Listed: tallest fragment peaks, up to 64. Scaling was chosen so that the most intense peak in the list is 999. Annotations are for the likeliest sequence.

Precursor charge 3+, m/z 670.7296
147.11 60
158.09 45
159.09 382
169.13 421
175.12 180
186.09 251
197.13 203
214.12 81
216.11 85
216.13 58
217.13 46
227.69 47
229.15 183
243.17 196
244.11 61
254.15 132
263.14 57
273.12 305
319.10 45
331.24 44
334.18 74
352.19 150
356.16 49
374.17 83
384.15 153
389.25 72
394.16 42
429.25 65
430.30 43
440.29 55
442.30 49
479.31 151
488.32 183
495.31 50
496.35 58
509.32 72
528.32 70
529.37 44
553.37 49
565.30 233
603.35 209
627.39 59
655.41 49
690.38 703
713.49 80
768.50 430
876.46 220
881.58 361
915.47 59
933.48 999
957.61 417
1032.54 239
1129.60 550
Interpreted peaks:
175.12	y1
389.25	y3
488.32	y4
603.35	y5
690.38	y6
876.46	y7
933.48	y8
1032.54	y9
1129.60	y10
565.30	y10++
216.13	b2
442.30	b4
768.50	b8
881.58	b9
158.09	y1-NH3
915.47	y8-H2O
169.13	int PV-CO
197.13	int PV
214.12	int GGV
216.11	int GW-CO
244.11	int GW
254.15	int PVG
159.09	immonium W
Peptide call: SKLLLGGVLPVGWSDVTLR
Estimated probability: 0.99
Modified residues: none | Molecular formula: C93H156N24O25 | Matched intensity: 66% | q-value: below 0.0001 | Residues whose order the peaks leave open: S1-K2, L5-V8, T17-L18

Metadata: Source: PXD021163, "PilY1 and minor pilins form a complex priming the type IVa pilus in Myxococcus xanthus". The sample comes from Myxococcus xanthus DK 1622. For digestion, trypsin was used. Acquisition instrument: Q Exactive.